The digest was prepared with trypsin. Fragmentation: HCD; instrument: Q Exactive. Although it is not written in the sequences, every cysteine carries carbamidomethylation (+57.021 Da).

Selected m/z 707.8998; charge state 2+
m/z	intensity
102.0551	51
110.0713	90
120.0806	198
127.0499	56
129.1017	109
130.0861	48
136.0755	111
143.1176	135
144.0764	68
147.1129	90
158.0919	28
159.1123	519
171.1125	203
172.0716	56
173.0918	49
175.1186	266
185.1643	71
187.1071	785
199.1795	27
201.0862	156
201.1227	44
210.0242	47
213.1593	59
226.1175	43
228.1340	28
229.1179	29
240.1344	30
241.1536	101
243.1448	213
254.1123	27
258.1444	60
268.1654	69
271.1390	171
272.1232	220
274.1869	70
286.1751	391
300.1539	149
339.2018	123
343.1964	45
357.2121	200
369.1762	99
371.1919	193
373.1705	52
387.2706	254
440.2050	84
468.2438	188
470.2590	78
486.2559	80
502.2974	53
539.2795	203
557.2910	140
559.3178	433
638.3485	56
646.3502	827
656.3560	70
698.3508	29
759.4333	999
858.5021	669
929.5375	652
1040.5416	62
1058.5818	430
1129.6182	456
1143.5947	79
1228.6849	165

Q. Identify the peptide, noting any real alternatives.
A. SVVAEAVISGDIVR
Estimated probability: 0.99
Alternatives: none close

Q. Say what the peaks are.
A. 759.4333 = y7, 646.3502 = y6, 187.1071 = b2, 858.5021 = y8, 929.5375 = y9, 159.1123 = a2, 1129.6182 = y11, 559.3178 = y5, 1058.5818 = y10, 286.1751 = b3, 175.1186 = y1, 387.2706 = y3, 272.1232 = AEA internal, 171.1125 = VA internal, 539.2795 = b6-H2O, 357.2121 = b4, 371.1919 = VAEA internal, 468.2438 = b5-H2O, 1228.6849 = y12, 201.0862 = AE internal, 300.1539 = VAE internal, 557.2910 = b6, 143.1176 = VA-CO internal, 339.2018 = b4-H2O, 486.2559 = b5, 185.1643 = VI-CO internal, 274.1869 = y2, 656.3560 = b7, 268.1654 = b3-H2O, 258.1444 = ISG internal, 213.1593 = VI internal, 638.3485 = b7-H2O, 502.2974 = y4, 373.1705 = ISGD internal, 102.0551 = imm E, 173.0918 = AE-CO internal, 201.1227 = IS internal, 240.1344 = ISG-H2O internal, 229.1179 = DI internal, 158.0919 = y1-NH3, 254.1123 = AEA-H2O internal

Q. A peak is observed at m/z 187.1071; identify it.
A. Peak m/z 187.1071 -> b2: the first 2 residues (SV), charge 1+.